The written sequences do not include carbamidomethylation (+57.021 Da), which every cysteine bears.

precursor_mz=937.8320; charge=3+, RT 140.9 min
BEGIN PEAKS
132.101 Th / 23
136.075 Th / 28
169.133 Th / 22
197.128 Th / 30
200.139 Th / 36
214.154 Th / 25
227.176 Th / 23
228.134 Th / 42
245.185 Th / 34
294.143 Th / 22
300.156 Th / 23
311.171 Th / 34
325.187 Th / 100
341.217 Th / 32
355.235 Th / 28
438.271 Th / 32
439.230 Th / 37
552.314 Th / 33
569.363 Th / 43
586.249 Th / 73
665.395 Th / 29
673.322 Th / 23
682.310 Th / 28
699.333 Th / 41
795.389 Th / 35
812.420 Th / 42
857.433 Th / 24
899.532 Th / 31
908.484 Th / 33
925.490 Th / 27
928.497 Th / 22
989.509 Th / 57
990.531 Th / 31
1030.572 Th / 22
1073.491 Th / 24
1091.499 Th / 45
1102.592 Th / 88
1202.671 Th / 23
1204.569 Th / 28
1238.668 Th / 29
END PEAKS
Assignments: y1 +L at 132.101, y2 +I at 245.185, y5 +PVQ at 569.363, b2 +NL at 228.134, b5 +DNE at 586.249, b6 +I at 699.333, b7 +L at 812.420, b8 +L at 925.490, y2-H2O at 227.176, y3-H2O at 355.235, b6-NH3 at 682.310, b7-NH3 at 795.389, b8-NH3 at 908.484, a2 at 200.139, internal-LAD at 300.156, internal-NPV at 311.171, internal-INP at 325.187, internal-LIN at 341.217, internal-LINP at 438.271, internal-NPVQ at 439.230, immonium Y at 136.075
Peptide matches:
- NLDNEILLADSGYGQGEILINPVQIL (prob. 0.90)
Calculated monoisotopic mass: 2810.4702 Da | Cleavages seen: 8 of 25 | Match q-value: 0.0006 | Termini: one end was not made by the enzyme | Order taken from the database: N1-L2, D3-E5, A9-N21, P22-Q24

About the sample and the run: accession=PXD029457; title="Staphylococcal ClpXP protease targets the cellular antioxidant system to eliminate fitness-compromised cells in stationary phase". Species of origin: Staphylococcus aureus. The study asks how Staphylococcus aureus maintains population fitness in stationary phase after growth with excess glucose, proposing that acetate-induced protein damage triggers ClpXP-dependent cell death by degrading antioxidant capacity. Proteomes of a clpP mutant and wild type were compared in stationary phase, with three biological replicates per group. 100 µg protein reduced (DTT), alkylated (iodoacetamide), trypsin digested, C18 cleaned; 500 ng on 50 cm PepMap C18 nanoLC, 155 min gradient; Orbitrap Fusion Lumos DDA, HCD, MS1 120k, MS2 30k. The proteins underwent trypsin digestion. Instrument of acquisition: Orbitrap Fusion Lumos.